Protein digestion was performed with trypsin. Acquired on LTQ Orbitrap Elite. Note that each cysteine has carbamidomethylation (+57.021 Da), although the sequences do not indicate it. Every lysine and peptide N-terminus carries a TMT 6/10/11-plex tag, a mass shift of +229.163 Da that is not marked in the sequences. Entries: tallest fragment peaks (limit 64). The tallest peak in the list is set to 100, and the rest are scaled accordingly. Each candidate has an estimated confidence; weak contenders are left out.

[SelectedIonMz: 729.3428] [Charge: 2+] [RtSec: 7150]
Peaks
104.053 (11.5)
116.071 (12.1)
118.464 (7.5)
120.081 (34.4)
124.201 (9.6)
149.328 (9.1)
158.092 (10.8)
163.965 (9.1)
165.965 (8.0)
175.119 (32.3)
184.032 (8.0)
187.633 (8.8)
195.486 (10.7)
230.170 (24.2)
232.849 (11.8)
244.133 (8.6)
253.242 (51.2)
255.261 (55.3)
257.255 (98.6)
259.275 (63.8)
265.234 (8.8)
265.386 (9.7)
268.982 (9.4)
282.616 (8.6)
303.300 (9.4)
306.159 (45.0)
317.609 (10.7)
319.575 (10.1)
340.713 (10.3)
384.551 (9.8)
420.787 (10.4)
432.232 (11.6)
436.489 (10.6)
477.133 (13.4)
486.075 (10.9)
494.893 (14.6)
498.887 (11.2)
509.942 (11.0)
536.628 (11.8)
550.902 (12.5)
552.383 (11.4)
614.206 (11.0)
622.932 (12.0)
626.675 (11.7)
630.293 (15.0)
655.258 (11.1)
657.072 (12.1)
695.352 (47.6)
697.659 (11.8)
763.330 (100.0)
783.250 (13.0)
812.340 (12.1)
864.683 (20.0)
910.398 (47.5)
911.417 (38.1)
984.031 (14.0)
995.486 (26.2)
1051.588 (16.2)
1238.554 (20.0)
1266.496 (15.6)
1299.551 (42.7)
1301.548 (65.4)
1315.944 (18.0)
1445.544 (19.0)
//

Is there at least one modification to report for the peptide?
No modification to report.

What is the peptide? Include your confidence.
#1 SDDTDFIEMR (0.99)

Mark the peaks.
104.053 [M immonium] | 120.081 [F immonium] | 158.092 [y1-NH3] | 175.119 [y1] | 230.170 [cleaved tag] | 306.159 [y2] | 432.232 [b2] | 630.293 [b4-H2O] | 695.352 [y5] | 763.330 [b5] | 910.398 [b6]